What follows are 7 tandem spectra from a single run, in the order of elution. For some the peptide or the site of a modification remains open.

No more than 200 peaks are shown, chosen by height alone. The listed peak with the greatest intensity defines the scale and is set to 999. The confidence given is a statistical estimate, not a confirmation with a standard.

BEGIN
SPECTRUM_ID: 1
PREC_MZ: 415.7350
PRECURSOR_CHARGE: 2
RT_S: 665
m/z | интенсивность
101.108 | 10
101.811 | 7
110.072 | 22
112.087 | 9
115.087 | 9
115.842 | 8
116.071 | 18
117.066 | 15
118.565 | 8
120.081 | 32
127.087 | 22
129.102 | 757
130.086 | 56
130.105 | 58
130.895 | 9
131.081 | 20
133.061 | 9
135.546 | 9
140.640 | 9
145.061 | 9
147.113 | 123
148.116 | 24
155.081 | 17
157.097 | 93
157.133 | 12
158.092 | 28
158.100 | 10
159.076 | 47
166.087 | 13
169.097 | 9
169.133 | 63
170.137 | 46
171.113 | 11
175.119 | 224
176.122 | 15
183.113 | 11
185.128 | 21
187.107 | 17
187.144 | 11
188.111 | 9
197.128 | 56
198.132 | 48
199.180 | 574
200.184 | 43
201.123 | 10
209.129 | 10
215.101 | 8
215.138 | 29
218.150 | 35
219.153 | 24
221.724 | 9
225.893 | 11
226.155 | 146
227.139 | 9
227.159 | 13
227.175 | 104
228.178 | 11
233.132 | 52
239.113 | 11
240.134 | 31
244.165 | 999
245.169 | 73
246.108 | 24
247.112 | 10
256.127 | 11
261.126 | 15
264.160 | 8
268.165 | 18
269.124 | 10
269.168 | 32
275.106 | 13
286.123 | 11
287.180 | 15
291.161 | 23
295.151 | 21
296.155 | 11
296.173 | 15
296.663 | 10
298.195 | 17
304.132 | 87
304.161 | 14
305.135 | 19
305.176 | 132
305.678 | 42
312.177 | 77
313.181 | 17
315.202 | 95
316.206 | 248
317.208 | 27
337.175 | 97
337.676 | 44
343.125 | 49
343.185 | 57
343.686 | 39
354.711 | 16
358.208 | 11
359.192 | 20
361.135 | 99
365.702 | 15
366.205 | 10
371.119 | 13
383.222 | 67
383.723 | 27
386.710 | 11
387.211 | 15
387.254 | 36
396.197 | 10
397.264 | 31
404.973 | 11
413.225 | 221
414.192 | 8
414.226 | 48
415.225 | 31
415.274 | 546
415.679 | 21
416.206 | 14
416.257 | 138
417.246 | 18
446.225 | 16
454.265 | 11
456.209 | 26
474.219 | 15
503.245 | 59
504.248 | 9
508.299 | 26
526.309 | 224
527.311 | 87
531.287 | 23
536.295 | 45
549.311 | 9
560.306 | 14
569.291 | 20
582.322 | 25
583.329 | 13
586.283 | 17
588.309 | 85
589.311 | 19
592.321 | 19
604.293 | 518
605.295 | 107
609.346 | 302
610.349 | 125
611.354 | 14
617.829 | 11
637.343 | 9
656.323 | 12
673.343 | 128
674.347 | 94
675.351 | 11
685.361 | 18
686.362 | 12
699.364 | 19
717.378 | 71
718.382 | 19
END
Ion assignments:
ion	m/z
y1	147.113
y2	244.165
y3	359.192
y4	446.225
y5	503.245
y6	604.293
y7	717.378
b2	227.175
y1-H2O	129.102
y1-NH3	130.086
y2-H2O	226.155
y2-NH3	227.139
y4-NH3^2+	215.101
y6-H2O	586.283
y7-H2O	699.364
b5-H2O	454.265
b6-H2O	569.291
a2	199.180
int TGS	246.108
int TGSD	361.135
imm K	101.108
y1-H2O M+1	130.105
y1 M+1	148.116
a2 M+1	200.184
y2-H2O M+1	227.159
b2 M+1	228.178
y2 M+1	245.169
y5 M+1	504.248
y6 M+1	605.295
y7 M+1	718.382
Shortlist:
1) IITGSDPK - high, 99%

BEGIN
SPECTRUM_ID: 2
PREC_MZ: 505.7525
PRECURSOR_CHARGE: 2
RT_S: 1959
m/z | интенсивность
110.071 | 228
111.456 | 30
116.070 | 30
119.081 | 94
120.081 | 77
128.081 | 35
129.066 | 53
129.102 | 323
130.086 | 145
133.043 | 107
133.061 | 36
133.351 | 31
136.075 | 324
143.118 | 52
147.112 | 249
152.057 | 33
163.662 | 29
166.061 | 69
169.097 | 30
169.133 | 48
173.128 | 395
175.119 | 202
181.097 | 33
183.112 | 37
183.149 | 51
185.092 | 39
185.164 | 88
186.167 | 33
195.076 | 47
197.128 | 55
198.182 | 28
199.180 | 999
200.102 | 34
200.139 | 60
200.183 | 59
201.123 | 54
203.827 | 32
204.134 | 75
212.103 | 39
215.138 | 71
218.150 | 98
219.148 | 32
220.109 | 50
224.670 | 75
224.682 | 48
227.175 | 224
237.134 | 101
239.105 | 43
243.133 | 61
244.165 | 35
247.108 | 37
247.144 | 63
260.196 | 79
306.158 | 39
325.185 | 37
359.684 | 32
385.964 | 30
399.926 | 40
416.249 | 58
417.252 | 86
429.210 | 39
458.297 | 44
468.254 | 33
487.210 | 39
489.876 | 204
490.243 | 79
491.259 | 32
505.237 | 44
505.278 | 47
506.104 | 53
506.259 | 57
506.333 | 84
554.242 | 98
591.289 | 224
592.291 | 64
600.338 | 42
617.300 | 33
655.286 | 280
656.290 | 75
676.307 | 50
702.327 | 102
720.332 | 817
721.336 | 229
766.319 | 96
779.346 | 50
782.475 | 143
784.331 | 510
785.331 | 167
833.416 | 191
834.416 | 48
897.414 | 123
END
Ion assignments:
ion	m/z
y1	175.119
y2	306.158
y4	554.242
y5	655.286
y6	784.331
y7	897.414
b2	227.175
y4-CH4SO	490.243
y5-CH4SO	591.289
y6-CH4SO	720.332
y6-H2O	766.319
y7-CH4SO	833.416
a2	199.180
a2 M+1	200.183
y5-CH4SO M+1	592.291
y5 M+1	656.290
y6-CH4SO M+1	721.336
y6 M+1	785.331
y7-CH4SO M+1	834.416
Shortlist:
1) LLETTM[Oxidation]MR - fairly high, 90%
2) LLETTMM[Oxidation]R - very low, 10%
Positional isomers that this scan does not fully resolve.

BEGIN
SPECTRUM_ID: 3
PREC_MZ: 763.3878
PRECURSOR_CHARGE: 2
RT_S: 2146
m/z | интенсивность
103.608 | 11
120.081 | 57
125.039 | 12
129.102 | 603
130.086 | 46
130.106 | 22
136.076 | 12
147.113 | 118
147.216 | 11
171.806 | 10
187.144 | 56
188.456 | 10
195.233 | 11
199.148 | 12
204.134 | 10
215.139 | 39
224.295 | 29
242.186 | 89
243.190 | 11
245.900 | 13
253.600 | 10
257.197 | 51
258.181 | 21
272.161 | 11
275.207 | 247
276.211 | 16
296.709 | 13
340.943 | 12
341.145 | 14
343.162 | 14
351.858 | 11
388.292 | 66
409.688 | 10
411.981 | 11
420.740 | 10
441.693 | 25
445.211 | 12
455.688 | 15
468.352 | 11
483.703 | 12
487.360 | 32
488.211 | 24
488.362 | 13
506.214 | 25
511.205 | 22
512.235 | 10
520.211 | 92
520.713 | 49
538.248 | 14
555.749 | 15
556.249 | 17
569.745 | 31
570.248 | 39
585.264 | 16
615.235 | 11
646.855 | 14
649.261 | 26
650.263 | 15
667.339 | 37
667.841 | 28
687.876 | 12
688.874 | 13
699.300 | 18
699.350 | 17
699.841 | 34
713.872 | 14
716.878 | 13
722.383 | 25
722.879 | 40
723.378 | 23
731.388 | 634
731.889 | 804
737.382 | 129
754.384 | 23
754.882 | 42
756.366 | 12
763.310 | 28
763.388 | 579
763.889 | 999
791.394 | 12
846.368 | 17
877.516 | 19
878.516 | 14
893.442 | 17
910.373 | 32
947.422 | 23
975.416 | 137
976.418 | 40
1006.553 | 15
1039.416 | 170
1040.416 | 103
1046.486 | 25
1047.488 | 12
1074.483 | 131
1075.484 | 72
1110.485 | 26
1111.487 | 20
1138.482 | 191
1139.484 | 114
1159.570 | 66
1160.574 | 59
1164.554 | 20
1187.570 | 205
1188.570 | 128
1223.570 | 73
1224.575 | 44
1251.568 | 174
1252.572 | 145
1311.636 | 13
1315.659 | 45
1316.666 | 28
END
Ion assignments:
ion	m/z
y1	147.113
y2	275.207
y3	388.292
y4	487.360
y8	877.516
y9	1006.553
b5	649.261
b8	910.373
b8^2+	455.688
b9	1039.416
b10	1138.482
b10^2+	569.745
b11	1251.568
y1-H2O	129.102
y1-NH3	130.086
y2-H2O	257.197
y2-NH3	258.181
b5-CH4SO	585.264
b8-CH4SO	846.368
b9-CH4SO	975.416
b9-H2O^2+	511.205
b10-CH4SO	1074.483
b11-CH4SO	1187.570
b12-CH4SO	1315.659
a10	1110.485
a11	1223.570
precursor-CH4SO^2+	731.388
precursor-H2O^2+	754.384
precursor^2+	763.388
imm F	120.081
y1-H2O M+1	130.106
y2 M+1	276.211
y4 M+1	488.362
b10^2+ M+1	570.248
b5 M+1	650.263
precursor-CH4SO^2+ M+1	731.889
precursor^2+ M+1	763.889
y8 M+1	878.516
b9-CH4SO M+1	976.418
b9 M+1	1040.416
b10-CH4SO M+1	1075.484
a10 M+1	1111.487
b10 M+1	1139.484
b11-CH4SO M+1	1188.570
a11 M+1	1224.575
b11 M+1	1252.572
b12-CH4SO M+1	1316.666
Shortlist:
1) SM[Oxidation]REEGGFEVIKK - high, 99%

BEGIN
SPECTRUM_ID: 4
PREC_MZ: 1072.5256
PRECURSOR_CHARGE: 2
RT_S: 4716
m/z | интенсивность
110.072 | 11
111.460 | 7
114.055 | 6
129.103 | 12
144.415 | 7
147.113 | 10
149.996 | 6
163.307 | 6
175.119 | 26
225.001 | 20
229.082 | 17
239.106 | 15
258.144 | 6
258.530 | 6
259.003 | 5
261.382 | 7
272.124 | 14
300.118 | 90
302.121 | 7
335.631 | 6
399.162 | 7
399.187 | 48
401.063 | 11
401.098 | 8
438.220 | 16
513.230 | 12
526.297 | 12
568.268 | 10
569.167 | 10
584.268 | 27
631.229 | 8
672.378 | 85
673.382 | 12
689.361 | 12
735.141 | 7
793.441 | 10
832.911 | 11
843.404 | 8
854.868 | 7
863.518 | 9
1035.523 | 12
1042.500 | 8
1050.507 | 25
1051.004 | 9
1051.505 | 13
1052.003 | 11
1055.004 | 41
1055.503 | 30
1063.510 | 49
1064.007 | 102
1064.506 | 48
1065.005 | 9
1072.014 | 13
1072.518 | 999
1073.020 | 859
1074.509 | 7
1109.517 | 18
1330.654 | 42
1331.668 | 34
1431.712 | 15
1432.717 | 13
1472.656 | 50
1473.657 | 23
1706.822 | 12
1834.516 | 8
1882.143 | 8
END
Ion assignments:
ion	m/z
y1	175.119
y5	672.378
y8	1035.523
y15	1706.822
b4	438.220
b11	1109.517
b14	1472.656
precursor-H2O^2+	1063.510
precursor-NH3^2+	1064.007
precursor^2+	1072.518
imm H	110.072
y5 M+1	673.382
precursor-NH3^2+ M+1	1064.506
precursor-NH3^2+ M+2	1065.005
precursor^2+ M+1	1073.020
b14 M+1	1473.657
Shortlist:
1) HSGRPGGMTVETFDQLQQR - low, 60%

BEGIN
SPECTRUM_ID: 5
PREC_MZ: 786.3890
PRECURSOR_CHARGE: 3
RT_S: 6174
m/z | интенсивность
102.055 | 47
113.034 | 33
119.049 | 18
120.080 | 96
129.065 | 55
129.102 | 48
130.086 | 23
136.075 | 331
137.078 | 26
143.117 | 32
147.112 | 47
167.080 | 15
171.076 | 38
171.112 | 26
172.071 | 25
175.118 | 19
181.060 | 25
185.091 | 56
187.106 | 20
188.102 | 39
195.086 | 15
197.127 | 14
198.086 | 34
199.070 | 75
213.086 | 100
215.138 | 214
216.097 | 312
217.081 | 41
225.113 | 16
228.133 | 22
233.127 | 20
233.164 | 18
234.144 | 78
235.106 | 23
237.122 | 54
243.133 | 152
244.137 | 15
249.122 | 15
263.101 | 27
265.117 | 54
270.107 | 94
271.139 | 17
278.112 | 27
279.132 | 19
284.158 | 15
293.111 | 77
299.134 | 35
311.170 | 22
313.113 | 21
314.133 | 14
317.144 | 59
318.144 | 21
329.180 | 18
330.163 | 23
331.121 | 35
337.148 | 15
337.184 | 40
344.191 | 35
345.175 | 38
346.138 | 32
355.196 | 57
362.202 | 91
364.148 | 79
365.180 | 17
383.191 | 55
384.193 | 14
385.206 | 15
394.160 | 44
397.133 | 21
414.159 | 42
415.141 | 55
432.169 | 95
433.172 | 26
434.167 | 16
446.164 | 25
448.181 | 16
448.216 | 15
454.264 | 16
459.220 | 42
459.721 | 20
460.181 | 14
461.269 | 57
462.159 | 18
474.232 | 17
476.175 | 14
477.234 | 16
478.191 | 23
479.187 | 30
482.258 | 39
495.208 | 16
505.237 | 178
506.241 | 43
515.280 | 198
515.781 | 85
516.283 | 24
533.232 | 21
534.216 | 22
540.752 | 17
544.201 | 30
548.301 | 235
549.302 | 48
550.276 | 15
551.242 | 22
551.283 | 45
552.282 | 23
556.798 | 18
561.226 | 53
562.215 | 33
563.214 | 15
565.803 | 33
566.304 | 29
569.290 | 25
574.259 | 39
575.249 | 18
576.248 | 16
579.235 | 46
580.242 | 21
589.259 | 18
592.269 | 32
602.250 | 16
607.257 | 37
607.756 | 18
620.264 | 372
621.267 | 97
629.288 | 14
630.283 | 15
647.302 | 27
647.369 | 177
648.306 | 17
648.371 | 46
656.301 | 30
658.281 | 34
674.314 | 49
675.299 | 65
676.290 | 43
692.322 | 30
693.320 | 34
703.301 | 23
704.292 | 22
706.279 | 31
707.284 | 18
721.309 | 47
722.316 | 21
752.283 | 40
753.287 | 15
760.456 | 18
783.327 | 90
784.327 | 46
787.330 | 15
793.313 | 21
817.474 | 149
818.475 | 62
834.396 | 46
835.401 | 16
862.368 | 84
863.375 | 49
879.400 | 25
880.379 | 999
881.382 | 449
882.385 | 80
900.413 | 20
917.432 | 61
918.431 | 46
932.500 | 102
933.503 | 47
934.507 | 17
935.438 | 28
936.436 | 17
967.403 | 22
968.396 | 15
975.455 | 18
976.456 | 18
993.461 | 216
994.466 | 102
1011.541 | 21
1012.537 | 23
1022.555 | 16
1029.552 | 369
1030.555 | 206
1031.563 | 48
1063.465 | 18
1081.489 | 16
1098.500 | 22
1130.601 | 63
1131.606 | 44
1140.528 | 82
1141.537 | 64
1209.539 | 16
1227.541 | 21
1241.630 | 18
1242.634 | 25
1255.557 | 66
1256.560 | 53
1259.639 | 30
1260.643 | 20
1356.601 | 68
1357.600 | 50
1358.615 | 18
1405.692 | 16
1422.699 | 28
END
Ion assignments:
ion	m/z
y1	147.112
y2	234.144
y3	362.202
y4	461.269
y5	548.301
y6	647.369
y7	760.456
y8	817.474
y9	932.500
y10	1029.552
y10^2+	515.280
y11	1130.601
y11^2+	565.803
y12	1259.639
y13	1422.699
b2	243.133
b3	330.163
b7	721.309
b8	834.396
b9	935.438
b10	1098.500
b11	1227.541
y1-H2O	129.102
y1-NH3	130.086
y3-H2O	344.191
y3-NH3	345.175
y10-H2O	1011.541
y11-H2O^2+	556.798
y12-H2O	1241.630
b6-H2O	589.259
b7-H2O	703.301
b9-H2O	917.432
b11-H2O	1209.539
a2	215.138
a7	693.320
int PDG	270.107
int GGY	278.112
int NLT-H2O	311.170
int TPD	314.133
int NLT	329.180
int ESGG	331.121
int PDGL	383.191
int DGLV	385.206
int TYE	394.160
int GYNL	448.216
int PDGLV	482.258
int TYET	495.208
int PDGLVS	569.290
imm E	102.055
imm Y	136.075
imm Y M+1	137.078
b2 M+1	244.137
int PDGL M+1	384.193
y10^2+ M+1	515.781
y10^2+ M+2	516.283
y5 M+1	549.302
y11^2+ M+1	566.304
y6 M+1	648.371
b7 M+1	722.316
y8 M+1	818.475
b8 M+1	835.401
b9-H2O M+1	918.431
y9 M+1	933.503
y9 M+2	934.507
b9 M+1	936.436
y10-H2O M+1	1012.537
y10 M+1	1030.555
y10 M+2	1031.563
y11 M+1	1131.606
y12-H2O M+1	1242.634
y12 M+1	1260.643
Shortlist:
1) LESGGYNLTYETPDGLVSVQSK - high, 99%

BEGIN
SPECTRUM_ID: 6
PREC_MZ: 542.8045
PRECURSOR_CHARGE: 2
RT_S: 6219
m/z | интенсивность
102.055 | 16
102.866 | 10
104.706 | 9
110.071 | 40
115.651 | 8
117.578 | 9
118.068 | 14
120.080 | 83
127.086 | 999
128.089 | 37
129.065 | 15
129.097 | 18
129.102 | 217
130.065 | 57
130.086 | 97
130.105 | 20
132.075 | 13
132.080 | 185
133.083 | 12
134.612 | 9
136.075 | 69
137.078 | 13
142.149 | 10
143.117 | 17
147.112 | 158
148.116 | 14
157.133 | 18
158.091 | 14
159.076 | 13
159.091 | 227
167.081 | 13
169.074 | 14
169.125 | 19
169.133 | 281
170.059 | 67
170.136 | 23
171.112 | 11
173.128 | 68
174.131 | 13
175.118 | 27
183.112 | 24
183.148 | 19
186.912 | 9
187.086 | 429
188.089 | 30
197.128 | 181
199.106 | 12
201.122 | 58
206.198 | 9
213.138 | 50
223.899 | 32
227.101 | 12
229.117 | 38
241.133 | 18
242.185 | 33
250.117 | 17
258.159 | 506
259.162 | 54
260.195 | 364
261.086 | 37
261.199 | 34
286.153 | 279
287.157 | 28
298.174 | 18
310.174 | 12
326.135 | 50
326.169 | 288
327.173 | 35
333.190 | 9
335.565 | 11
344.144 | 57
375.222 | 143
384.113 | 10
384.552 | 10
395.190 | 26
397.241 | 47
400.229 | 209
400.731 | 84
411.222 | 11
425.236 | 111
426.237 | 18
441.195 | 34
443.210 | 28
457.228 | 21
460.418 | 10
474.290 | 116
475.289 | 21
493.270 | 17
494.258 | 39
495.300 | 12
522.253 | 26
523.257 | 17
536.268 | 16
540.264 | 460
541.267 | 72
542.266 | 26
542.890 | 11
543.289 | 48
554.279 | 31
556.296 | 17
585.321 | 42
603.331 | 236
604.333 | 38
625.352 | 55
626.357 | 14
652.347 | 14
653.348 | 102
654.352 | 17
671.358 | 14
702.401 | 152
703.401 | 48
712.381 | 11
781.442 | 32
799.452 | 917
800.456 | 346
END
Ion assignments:
ion	m/z
y1	147.112
y2	260.195
y3	375.222
y4	474.290
y5	603.331
y6	702.401
y7	799.452
y7^2+	400.229
y8^2+	493.270
b2	286.153
y1-H2O	129.102
y1-NH3	130.086
y2-H2O	242.185
y5-H2O	585.321
y7-H2O	781.442
a2	258.159
int PV-CO	169.133
int PV	197.128
int VE-CO	201.122
int VE	229.117
int EVD-H2O	326.135
int PVE	326.169
int EVD	344.144
int PVEV	425.236
int VEVD	443.210
int EVDL	457.228
int PVEVD	540.264
int PVEVDL	653.348
imm E	102.055
imm W	159.091
y1-H2O M+1	130.105
y1 M+1	148.116
int PV-CO M+1	170.136
a2 M+1	259.162
y2 M+1	261.199
b2 M+1	287.157
int PVE M+1	327.173
y7^2+ M+1	400.731
int PVEV M+1	426.237
y4 M+1	475.289
int PVEVD M+1	541.267
int PVEVD M+2	542.266
y5 M+1	604.333
int PVEVDL M+1	654.352
y6 M+1	703.401
y7 M+1	800.456
Shortlist:
1) VWPVEVDLK - high, 99%

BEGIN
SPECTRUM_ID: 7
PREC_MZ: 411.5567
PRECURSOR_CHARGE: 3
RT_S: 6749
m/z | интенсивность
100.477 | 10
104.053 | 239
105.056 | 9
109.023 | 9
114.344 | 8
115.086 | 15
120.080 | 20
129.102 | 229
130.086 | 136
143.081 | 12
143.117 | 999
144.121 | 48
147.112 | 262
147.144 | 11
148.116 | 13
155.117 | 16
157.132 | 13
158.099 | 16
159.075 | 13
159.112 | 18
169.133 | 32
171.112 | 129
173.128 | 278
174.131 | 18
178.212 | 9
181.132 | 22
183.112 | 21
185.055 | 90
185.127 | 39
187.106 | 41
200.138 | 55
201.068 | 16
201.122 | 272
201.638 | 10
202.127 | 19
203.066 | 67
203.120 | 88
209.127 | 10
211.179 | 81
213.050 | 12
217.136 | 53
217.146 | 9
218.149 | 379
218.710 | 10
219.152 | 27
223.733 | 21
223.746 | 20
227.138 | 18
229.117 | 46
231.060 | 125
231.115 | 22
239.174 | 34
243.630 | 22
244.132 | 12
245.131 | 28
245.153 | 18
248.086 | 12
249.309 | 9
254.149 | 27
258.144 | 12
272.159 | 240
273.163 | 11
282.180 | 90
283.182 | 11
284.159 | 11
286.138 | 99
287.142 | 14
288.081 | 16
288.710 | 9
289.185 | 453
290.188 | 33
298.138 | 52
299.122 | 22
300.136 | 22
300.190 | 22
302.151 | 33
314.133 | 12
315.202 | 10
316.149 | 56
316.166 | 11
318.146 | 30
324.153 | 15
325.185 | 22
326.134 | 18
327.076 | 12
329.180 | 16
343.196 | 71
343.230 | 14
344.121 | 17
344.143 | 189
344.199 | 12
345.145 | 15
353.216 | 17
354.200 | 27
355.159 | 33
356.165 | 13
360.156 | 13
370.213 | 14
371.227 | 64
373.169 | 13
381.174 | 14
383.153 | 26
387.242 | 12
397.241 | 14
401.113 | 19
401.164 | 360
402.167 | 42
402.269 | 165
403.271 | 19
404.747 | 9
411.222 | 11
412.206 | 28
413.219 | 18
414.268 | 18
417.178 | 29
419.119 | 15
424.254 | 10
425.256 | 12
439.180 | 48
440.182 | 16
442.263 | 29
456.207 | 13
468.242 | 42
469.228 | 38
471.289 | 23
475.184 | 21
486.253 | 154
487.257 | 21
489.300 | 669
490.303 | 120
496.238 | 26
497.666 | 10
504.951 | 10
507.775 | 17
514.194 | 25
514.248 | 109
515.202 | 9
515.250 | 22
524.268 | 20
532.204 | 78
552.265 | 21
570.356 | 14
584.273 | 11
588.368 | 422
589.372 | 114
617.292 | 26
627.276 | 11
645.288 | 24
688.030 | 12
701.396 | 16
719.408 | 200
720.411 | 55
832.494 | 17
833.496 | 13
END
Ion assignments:
ion	m/z
y1	147.112
y2	218.149
y3	289.185
y4	402.269
y4^2+	201.638
y5	489.300
y5^2+	245.153
y6	588.368
y7	719.408
y8	832.494
b2	171.112
b3	286.138
b4	401.164
b5	514.248
b6	645.288
y1-H2O	129.102
y1-NH3	130.086
y2-H2O	200.138
y2-NH3	201.122
y3-NH3	272.159
y5-H2O	471.289
y6-H2O	570.356
y7-H2O	701.396
b4-H2O	383.153
b5-H2O	496.238
b6-H2O	627.276
a2	143.117
a3	258.144
a4	373.169
a5	486.253
a6	617.292
int AA-CO	115.086
int AA	143.081
int LA-CO	157.132
int VS-CO	159.112
int LA	185.127
int VS	187.106
int DD-CO	203.066
int MV-CO	203.120
int IM-CO	217.136
int ID	229.117
int DD	231.060
int MV	231.115
int IM	245.131
int VSL-H2O	282.180
int MVS-H2O	300.136
int VSL	300.190
int MVS	318.146
int SLAA	343.196
int IDD	344.143
int IMV	344.199
int DIM	360.156
int VSLA	371.227
int DDIM	475.184
imm M	104.053
imm M M+1	105.056
a2 M+1	144.121
y1 M+1	148.116
y2-NH3 M+1	202.127
y2 M+1	219.152
y3-NH3 M+1	273.163
int VSL-H2O M+1	283.182
b3 M+1	287.142
y3 M+1	290.188
int IDD M+1	345.145
b4 M+1	402.167
y4 M+1	403.271
a5 M+1	487.257
y5 M+1	490.303
b5 M+1	515.250
y6 M+1	589.372
y7 M+1	720.411
y8 M+1	833.496
Shortlist:
1) GIDDIMVSLAAK - high, 99%

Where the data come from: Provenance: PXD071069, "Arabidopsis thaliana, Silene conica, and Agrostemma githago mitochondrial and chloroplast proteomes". Sample conditions: organism: Arabidopsis thaliana; strain: Col-0; material: purified chloroplasts from rosette leaves; time: about 9 weeks after sowing; medium: potting mix, short day (10 h light); extract: PreOmics iST lysis, S-trap tryptic digest. The sample was digested using trypsin. Acquired on Q Exactive HF with HCD.